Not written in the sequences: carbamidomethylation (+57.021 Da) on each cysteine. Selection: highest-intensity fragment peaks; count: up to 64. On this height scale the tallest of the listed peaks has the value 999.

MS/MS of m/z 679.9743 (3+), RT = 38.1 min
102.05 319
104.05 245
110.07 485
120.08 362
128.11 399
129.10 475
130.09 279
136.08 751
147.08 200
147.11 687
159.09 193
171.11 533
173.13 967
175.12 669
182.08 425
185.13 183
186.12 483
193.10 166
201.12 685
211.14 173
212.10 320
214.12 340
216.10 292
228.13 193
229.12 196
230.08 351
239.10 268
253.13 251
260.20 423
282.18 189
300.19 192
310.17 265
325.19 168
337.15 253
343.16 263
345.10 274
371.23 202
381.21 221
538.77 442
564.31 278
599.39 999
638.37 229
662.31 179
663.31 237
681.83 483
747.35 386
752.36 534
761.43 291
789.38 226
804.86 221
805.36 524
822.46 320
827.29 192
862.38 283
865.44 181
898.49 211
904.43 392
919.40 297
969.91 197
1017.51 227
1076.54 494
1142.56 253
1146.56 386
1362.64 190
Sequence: VTNDDMGYDEHSTEALIK (confident, 99%)
Mods: none
Formula: C85H132N22O34S
Precursor error: +0.7 ppm
Bond coverage: 11 of 17
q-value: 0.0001
Observed mass: 2036.901 Da
Peak identities: imm. E at 102.05; imm. M at 104.05; imm. H at 110.07; y_1-H2O at 129.10; y_1-NH3 at 130.09; imm. Y at 136.08; y_1 at 147.11; a_2 at 173.13; b_2 at 201.12; y_2 at 260.20; int NDD at 345.10; y_12++ at 681.83; y_13++ at 747.35; y_7 at 761.43; y_14++ at 804.86; y_15++ at 862.38; y_8 at 898.49; y_16++ at 919.40; y_17++ at 969.91; y_10 at 1142.56; y_12 at 1362.64

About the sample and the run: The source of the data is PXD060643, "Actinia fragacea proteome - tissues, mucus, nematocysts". Species of origin: Actinia fragacea. The digesting enzyme was trypsin. The instrument in this experiment was Q Exactive HF; ions were fragmented by HCD.